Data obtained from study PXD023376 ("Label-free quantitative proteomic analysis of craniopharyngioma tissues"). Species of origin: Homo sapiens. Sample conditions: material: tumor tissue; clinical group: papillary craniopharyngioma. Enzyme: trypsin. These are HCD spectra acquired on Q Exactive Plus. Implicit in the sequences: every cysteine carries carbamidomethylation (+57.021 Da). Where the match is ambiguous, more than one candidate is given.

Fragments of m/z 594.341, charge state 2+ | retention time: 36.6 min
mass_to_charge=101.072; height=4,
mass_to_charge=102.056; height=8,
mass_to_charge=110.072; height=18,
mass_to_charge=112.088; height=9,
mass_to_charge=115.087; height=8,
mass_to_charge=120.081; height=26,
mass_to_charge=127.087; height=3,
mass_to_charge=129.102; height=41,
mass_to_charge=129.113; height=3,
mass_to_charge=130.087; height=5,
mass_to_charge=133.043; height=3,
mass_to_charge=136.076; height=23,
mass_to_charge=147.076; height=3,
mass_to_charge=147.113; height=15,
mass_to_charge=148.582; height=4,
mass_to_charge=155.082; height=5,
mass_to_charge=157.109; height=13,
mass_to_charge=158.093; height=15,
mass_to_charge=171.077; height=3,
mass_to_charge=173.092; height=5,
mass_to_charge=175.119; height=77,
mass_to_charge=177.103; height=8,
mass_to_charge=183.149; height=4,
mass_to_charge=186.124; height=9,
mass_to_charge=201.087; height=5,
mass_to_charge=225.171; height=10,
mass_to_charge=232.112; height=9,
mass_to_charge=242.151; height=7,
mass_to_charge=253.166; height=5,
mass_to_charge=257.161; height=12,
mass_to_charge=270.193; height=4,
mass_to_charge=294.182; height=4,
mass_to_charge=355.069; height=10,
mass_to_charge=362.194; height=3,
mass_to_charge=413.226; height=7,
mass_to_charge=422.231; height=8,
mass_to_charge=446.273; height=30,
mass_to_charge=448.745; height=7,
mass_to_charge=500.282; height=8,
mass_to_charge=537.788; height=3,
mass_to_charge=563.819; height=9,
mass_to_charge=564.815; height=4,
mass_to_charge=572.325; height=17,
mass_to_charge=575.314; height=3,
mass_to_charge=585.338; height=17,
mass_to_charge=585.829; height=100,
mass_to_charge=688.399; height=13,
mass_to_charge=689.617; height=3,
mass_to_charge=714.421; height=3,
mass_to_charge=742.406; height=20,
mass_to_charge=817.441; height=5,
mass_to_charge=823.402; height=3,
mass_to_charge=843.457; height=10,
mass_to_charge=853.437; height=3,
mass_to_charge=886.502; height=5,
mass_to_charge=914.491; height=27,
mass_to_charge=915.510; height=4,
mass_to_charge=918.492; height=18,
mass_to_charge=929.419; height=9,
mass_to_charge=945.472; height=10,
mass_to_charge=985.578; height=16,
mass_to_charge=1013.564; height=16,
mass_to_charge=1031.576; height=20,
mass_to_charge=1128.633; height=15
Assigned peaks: [(175.12, "y(1) +R"), (446.27, "y(4) +TAV"), (575.31, "y(5) +E"), (688.40, "y(6) +L"), (817.44, "y(7) +E"), (918.49, "y(8) +T"), (1031.58, "y(9) +L"), (270.19, "b(2) +RL"), (500.28, "b(4) +TE"), (742.41, "b(6) +LE"), (843.46, "b(7) +T"), (422.23, "b(7)++"), (914.49, "b(8) +A"), (1013.56, "b(9) +V"), (157.11, "y(1)-H2O"), (158.09, "y(1)-NH3"), (257.16, "y(2)-NH3"), (253.17, "b(2)-NH3"), (413.23, "b(7)-H2O++"), (448.75, "b(8)-H2O++"), (129.11, "a(1)"), (886.50, "a(8)"), (585.34, "precursor-H2O++"), (585.83, "precursor-NH3++"), (155.08, "int. TA-H2O"), (173.09, "int. TA"), (102.06, "imm E"), (112.09, "imm R-NH3")]
Top hit: RLTELETAVR
Match probability: 99%
Modified residues: none | Elemental formula: C50H90N16O17 | Explained intensity: 59% | Backbone bonds with an ion: 9 of 9 | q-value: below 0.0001 | From protein: Dynactin subunit 2 (DCTN2, Q13561) | Position in protein: 230-239 | Observed mass: 1186.667 Da